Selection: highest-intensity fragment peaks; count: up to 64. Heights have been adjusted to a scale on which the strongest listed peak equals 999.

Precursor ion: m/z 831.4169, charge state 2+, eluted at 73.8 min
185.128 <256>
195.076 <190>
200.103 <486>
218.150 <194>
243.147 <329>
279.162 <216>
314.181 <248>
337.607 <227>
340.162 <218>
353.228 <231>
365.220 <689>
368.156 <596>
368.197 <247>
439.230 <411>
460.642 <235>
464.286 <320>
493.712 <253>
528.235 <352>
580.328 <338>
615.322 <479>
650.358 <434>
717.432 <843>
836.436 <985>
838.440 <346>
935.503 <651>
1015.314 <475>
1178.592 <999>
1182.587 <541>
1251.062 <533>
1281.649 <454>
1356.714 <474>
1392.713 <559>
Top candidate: AAGANVDQVWADVFAK - very high
Molecular formula: C75H112N20O23
Explained intensity: 39%
Bond coverage: 8 of 15
Observed mass: 1660.819 Da
Order not fixed by the main ion series: A1-G3, A4-V6, D7-Q8, A11-D12, A15-K16
Fragment annotation: b3 200.103; y2 218.150; y3 365.220; b5-NH3 368.156; y4 464.286; y6 650.358; y7 836.436; y8 935.503; y10 1178.592

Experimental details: The sample under study is from Candida albicans. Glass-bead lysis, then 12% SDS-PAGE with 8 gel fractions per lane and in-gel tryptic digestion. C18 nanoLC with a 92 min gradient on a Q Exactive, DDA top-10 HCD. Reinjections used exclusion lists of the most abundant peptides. Conditions of this sample: strain: T0; genotype: wild type; material: cells; medium: YPD; time: exponential phase (OD 1.0-1.5). Digested with trypsin. Instrument used: Q Exactive.